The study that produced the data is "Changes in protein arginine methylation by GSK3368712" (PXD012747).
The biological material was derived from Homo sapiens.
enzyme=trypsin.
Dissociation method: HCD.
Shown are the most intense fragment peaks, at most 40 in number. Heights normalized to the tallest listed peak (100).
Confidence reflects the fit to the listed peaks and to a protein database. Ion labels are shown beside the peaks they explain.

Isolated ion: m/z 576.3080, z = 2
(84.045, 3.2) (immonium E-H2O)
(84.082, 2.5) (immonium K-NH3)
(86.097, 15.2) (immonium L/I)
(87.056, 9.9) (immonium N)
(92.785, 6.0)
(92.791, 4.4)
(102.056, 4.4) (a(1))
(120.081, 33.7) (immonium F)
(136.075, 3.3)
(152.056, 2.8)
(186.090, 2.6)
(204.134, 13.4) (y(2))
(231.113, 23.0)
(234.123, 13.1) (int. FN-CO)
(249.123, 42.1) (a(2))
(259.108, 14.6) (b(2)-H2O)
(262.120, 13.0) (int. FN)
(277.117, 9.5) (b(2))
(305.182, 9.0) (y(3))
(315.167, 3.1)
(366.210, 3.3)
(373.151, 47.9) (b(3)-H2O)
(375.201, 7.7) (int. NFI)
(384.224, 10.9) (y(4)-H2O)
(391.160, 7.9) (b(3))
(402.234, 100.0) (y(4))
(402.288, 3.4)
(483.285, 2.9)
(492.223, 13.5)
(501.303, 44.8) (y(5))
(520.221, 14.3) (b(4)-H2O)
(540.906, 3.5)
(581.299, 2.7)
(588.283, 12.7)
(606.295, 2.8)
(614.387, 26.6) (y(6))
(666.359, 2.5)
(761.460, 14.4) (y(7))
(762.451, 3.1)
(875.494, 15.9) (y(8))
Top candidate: EFNFIVPTGK
Estimated confidence: 99%
Competing matches: n/a
Chemical formula: C55H82N12O15 | Calculated monoisotopic mass: 1150.6023 Da | Precursor mass error: -0.7 ppm | Intensity explained: 83% | Bond coverage: 7 of 9 | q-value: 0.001 | Source protein: Far upstream element-binding protein 1 (FUBP1, Q96AE4) | Taxon: Homo sapiens | Termini: one end was not made by the enzyme | Order not shown by the fragments: E1-F2, G9-K10